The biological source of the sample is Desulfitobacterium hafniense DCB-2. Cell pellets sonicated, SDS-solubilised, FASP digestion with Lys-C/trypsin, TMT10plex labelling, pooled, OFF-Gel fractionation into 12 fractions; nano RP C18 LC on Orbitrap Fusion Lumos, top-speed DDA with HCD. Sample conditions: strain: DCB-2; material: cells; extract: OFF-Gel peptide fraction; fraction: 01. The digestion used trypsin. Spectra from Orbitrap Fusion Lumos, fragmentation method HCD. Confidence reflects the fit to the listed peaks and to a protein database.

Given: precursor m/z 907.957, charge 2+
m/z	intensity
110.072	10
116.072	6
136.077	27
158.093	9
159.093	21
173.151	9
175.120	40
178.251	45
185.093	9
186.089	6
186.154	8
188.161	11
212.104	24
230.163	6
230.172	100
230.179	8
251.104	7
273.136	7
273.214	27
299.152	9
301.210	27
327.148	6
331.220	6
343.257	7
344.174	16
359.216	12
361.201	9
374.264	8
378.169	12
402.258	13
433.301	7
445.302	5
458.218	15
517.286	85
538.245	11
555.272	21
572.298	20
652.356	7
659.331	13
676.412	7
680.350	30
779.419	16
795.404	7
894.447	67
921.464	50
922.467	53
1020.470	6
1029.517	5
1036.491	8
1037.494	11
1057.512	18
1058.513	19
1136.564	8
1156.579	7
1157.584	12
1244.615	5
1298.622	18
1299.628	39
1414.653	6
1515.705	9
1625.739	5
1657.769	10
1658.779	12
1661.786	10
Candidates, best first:
  (+229.16)-ATDYVDYVSPNWR (99%)
Chemical formula: C80[13C]4H120N19[15N]O25; Calculated monoisotopic mass: 1813.8838 Da; Matched intensity: 71%; Bond coverage: 11 of 12; Source protein: Glycoside hydrolase family 18 (Dhaf_4489, B8FWJ2); Residues: 369-381; Neutral mass: 1813.899 Da; Residues the ladder does not order: P10-N11
Peak identities:
110.072	10	?
116.072	6	?
136.077	27	immonium Y
158.093	9	y_1-NH3
159.093	21	immonium W
173.151	9	?
175.120	40	y_1
178.251	45	?
185.093	9	internal SP
186.089	6	?
186.154	8	?
188.161	11	?
212.104	24	internal PN
230.163	6	?
230.172	100	intact tag
230.179	8	?
251.104	7	?
273.136	7	?
273.214	27	a_1
299.152	9	?
301.210	27	b_1
327.148	6	?
331.220	6	?
343.257	7	?
344.174	16	y_2-NH3
359.216	12	?
361.201	9	y_2
374.264	8	a_2
378.169	12	internal DYV
402.258	13	b_2
433.301	7	?
445.302	5	?
458.218	15	y_3-NH3
517.286	85	b_3
538.245	11	?
555.272	21	y_4-NH3
572.298	20	y_4
652.356	7	a_4
659.331	13	y_5
676.412	7	?
680.350	30	b_4
779.419	16	b_5
795.404	7	?
894.447	67	b_6
921.464	50	y_7
922.467	53	y_7 13C
1020.470	6	?
1029.517	5	a_7
1036.491	8	y_8
1037.494	11	?
1057.512	18	b_7
1058.513	19	b_7 13C
1136.564	8	?
1156.579	7	b_8
1157.584	12	?
1244.615	5	?
1298.622	18	y_10
1299.628	39	?
1414.653	6	?
1515.705	9	?
1625.739	5	?
1657.769	10	?
1658.779	12	?
1661.786	10	?